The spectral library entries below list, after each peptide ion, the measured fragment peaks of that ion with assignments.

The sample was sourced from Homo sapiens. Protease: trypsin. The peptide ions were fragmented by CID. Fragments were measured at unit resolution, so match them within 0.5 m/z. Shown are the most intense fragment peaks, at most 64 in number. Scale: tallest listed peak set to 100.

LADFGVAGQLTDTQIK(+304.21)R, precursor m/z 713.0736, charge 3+
419.34	3	?
447.28	3	b4+
451.33	2	?
475.51	7	?
490.38	3	?
504.43	3	?
532.92	9	y6++
563.60	4	?
569.95	4	?
579.30	4	?
580.34	3	?
583.57	15	y7++
588.11	3	?
597.15	2	?
603.41	14	b6+
613.62	5	?
627.25	4	?
640.26	13	y8++
646.44	3	?
651.92	6	?
656.46	4	?
670.32	4	?
674.46	17	b7+
675.42	7	b7+ iso1
676.36	2	?
687.14	4	?
691.23	2	?
692.07	3	?
695.67	7	?
696.79	3	?
699.21	9	?
702.91	3	?
704.33	17	y9++
723.53	5	?
724.65	9	?
731.43	3	b8+
732.76	74	y10++
733.62	7	?
738.39	5	?
742.23	5	?
742.87	2	?
750.57	4	?
759.15	3	?
768.39	100	y11++
785.38	4	?
809.59	3	?
817.89	18	y12++
818.66	3	?
821.21	4	?
823.28	3	?
824.49	7	?
825.18	3	?
838.00	3	?
846.26	27	y13++
847.05	10	?
857.00	6	?
857.67	3	?
859.89	4	?
919.86	10	y14++
934.03	2	?
951.38	3	?
972.72	3	?
977.50	11	y15++
978.33	2	?
ID confidence: 99%

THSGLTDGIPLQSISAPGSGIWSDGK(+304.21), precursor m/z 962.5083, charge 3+
451.44	10	y1+
501.26	17	?
508.49	11	y2+
572.31	25	?
573.34	8	?
623.46	8	y3+
643.34	31	?
644.37	9	?
654.69	100	b13++
655.51	23	?
690.27	20	?
690.94	10	?
710.51	22	y4+
711.48	13	y4+ iso1
733.77	12	y12++
748.97	10	?
756.41	15	?
757.28	9	?
772.70	18	?
780.76	11	?
790.19	9	y13++ or b16++
796.41	13	?
833.83	13	y14++
852.64	30	?
853.54	10	?
855.54	11	?
865.71	8	?
882.56	39	b9+
883.53	27	b9+ iso1
884.49	9	?
896.54	25	y5+
897.63	27	y15++
909.82	45	?
910.61	22	?
931.19	16	?
943.21	9	?
952.26	11	?
987.20	12	?
995.86	10	b21++
1002.97	56	y17++
1003.82	31	?
1016.89	77	?
1017.77	17	?
1066.42	71	y7+
1067.32	20	y7+ iso1
1089.33	13	?
1122.98	24	?
1123.77	12	?
1133.03	9	?
1158.57	21	?
1159.44	11	?
1194.05	28	?
1194.75	9	?
1307.87	21	y10+ or b13+
1308.87	31	?
1309.83	12	?
1363.93	10	?
1364.91	8	?
1366.03	10	?
1367.06	17	?
1466.99	9	?
1578.99	13	y13+ or b16+
1579.99	23	?
1580.96	13	?
ID confidence: 99%

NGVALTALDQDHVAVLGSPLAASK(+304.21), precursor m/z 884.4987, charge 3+
380.27	11	?
445.84	30	y6++
451.40	42	y1+
508.63	11	?
538.45	66	y2+
539.39	10	?
555.06	13	?
574.50	13	y9++
604.70	17	?
609.51	78	y3+
610.47	12	y3+ iso1
622.53	11	?
623.80	8	y10++
633.15	13	?
680.53	38	y4+
681.57	8	y4+ iso1
697.51	19	?
703.43	15	b14++
731.37	9	?
753.08	41	b15++
759.74	13	?
760.68	10	?
798.42	8	?
800.36	9	?
809.71	27	b16++
824.39	9	?
838.35	18	b17++
845.25	14	?
852.61	16	?
853.40	8	?
854.75	15	?
855.62	9	?
858.13	8	?
859.06	9	?
863.20	41	?
864.07	14	?
872.71	27	b18-H2O++ or y6-H2O+
890.67	15	y6+
891.72	8	y6+ iso1
909.36	9	?
928.76	9	?
977.53	17	?
978.64	17	?
986.78	35	b20++
1000.63	9	?
1007.83	8	?
1009.05	9	?
1013.42	29	y17++ or b21-H2O++
1014.39	9	?
1022.34	87	b21++
1023.28	8	?
1034.79	28	y8+
1035.86	12	y8+ iso1
1039.81	10	y18-H2O++
1048.96	33	y18++
1057.86	100	b22++
1092.41	32	b23-H2O++
1099.06	10	y19++
1101.40	71	b23++
1191.48	14	y21++
1504.99	21	b15+
1618.06	13	b16+
1619.07	10	b16+ iso1
1762.10	16	b18+
ID confidence: 99%